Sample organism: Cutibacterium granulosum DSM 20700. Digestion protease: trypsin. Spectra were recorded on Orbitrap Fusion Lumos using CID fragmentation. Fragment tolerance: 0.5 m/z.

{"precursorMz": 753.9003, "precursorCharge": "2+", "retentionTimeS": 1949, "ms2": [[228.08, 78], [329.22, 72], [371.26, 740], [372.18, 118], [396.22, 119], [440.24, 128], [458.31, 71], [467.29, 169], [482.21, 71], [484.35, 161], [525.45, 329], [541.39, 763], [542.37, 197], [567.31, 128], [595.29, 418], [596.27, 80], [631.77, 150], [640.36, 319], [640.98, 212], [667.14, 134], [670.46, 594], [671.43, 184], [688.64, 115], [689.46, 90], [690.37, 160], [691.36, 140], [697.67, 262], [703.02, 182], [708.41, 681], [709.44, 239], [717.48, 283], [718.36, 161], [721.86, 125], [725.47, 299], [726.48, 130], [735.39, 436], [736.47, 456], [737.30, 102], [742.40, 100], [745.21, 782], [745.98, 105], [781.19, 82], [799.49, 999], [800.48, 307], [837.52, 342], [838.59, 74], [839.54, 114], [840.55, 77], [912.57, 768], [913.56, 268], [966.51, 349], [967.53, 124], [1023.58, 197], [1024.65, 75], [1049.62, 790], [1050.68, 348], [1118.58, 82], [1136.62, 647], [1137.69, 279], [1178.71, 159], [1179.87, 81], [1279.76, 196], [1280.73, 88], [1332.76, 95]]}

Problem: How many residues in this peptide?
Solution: The peptide has 13 residues.

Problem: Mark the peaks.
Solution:
371.26,y(3) +PVR
484.35,y(4) +L
541.39,y(5) +G
670.46,y(6) +E
799.49,y(7) +E
912.57,y(8) +L
1049.62,y(9) +H
525.45,y(9)(2+)
1178.71,y(10) +E
1279.76,y(11) +T
640.36,y(11)(2+)
697.67,y(12)(2+) +N
228.08,b(2) +IN
329.22,b(3) +T
458.31,b(4) +E
595.29,b(5) +H
708.41,b(6) +L
837.52,b(7) +E
966.51,b(8) +E
1023.58,b(9) +G
1136.62,b(10) +L
1332.76,b(12) +PV
667.14,b(12)(2+)
467.29,y(4)-NH3
440.24,b(4)-H2O
690.37,b(6)-H2O
1118.58,b(10)-H2O
567.31,a(5)
745.21,precursor-H2O(2+)
372.18,y(3) isotope
542.37,y(5) isotope
596.27,b(5) isotope
671.43,y(6) isotope
709.44,b(6) isotope
800.48,y(7) isotope
838.59,b(7) isotope
913.56,y(8) isotope
967.53,b(8) isotope
1024.65,b(9) isotope
1050.68,y(9) isotope
1137.69,b(10) isotope
1179.87,y(10) isotope
1280.73,y(11) isotope

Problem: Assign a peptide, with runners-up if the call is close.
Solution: INTEHLEEGLPVR
Confidence: high